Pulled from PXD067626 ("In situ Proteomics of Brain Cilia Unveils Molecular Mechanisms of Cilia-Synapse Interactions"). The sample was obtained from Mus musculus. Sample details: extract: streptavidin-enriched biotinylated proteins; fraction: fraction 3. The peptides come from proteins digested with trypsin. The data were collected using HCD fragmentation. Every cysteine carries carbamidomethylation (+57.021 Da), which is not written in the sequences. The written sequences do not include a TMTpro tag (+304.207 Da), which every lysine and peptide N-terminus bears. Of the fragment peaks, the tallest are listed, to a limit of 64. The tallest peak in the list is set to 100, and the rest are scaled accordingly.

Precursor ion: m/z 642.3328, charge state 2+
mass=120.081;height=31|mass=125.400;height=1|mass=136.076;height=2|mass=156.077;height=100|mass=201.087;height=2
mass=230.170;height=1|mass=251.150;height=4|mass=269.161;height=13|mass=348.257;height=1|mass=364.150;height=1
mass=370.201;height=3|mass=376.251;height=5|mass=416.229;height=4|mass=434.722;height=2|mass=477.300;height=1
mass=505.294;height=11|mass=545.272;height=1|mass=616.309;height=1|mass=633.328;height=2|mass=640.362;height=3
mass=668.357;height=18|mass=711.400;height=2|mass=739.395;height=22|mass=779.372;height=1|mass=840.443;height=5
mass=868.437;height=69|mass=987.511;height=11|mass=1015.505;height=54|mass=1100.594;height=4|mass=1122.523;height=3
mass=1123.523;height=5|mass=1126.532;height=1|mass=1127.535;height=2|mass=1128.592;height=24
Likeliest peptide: AEYAEFLH
Reliability: 99%
Mods: only the fixed ones | Formula: C54[13C]7H87N11[15N]2O17 | Calculated mass: 1282.6518 Da | Error: -0.6 ppm | Matched intensity: 96% | Bonds covered: 7 of 7 | Source protein: Dynamin-3 (Dnm3, Q8BZ98) | Location: 78-85 | Organism: Mus musculus | Termini: one end was not made by the enzyme
Peak assignments:
mass=120.081;height=31 [imm. F]|mass=125.400;height=1 [?]|mass=136.076;height=2 [imm. Y]|mass=156.077;height=100 [y1+]|mass=201.087;height=2 [AE internal]
mass=230.170;height=1 [?]|mass=251.150;height=4 [y2-H2O+]|mass=269.161;height=13 [y2+]|mass=348.257;height=1 [a1+]|mass=364.150;height=1 [EYA internal]
mass=370.201;height=3 [?]|mass=376.251;height=5 [b1+]|mass=416.229;height=4 [y3+]|mass=434.722;height=2 [?]|mass=477.300;height=1 [a2+]
mass=505.294;height=11 [b2+]|mass=545.272;height=1 [y4+]|mass=616.309;height=1 [y5+]|mass=633.328;height=2 [precursor-H2O++]|mass=640.362;height=3 [a3+]
mass=668.357;height=18 [b3+]|mass=711.400;height=2 [a4+]|mass=739.395;height=22 [b4+]|mass=779.372;height=1 [y6+]|mass=840.443;height=5 [a5+]
mass=868.437;height=69 [b5+]|mass=987.511;height=11 [a6+]|mass=1015.505;height=54 [b6+]|mass=1100.594;height=4 [a7+]|mass=1122.523;height=3 [?]
mass=1123.523;height=5 [?]|mass=1126.532;height=1 [?]|mass=1127.535;height=2 [?]|mass=1128.592;height=24 [b7+]